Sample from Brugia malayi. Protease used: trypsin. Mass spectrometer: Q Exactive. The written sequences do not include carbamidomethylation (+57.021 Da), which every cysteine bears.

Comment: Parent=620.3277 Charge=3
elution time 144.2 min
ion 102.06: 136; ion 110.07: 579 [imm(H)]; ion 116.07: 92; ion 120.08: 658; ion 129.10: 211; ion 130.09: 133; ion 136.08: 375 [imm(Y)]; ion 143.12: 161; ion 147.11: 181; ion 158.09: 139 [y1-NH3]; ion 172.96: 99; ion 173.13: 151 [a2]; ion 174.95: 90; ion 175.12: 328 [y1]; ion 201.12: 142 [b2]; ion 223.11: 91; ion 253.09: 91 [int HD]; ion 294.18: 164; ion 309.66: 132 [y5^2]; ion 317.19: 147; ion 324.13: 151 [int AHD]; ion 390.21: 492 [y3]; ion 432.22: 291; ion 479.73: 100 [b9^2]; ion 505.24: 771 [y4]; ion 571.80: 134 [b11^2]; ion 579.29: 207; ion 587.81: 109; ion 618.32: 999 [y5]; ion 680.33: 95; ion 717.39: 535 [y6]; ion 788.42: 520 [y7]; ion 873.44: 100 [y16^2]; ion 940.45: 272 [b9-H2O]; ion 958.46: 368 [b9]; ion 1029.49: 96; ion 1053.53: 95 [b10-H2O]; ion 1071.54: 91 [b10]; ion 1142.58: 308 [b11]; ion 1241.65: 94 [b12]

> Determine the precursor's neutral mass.
Using (m/z − 1.00728) × 3, the mass is 1857.961 Da.

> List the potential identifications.
LSYVAHDATIAVIDTNR
How sure: 99%